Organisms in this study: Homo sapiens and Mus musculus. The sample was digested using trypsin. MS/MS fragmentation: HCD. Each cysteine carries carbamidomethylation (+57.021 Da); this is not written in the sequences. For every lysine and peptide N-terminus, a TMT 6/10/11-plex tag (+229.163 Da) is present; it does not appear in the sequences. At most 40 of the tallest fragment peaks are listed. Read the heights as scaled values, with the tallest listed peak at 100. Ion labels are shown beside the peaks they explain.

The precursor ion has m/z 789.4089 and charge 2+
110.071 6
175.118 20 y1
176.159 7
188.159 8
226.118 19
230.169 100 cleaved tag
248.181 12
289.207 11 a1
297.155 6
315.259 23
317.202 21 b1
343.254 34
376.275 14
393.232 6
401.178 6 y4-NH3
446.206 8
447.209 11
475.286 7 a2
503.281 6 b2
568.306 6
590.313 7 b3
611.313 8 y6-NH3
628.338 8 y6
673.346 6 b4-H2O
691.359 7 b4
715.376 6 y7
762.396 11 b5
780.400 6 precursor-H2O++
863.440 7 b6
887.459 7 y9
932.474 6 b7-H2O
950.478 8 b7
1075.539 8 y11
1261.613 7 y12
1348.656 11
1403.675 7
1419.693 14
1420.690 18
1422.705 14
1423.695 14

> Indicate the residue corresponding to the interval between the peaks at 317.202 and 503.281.
Gap: 186.079 | Match: tryptophan (W) | Residue mass: 186.079

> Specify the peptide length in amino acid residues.
13 amino acid residues.

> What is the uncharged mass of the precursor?
1576.803 Da, obtained as 2 × (m/z − 1.00728).

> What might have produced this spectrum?
SWSTATSPLGGER
Match confidence: very strong
Alternative assignments: none close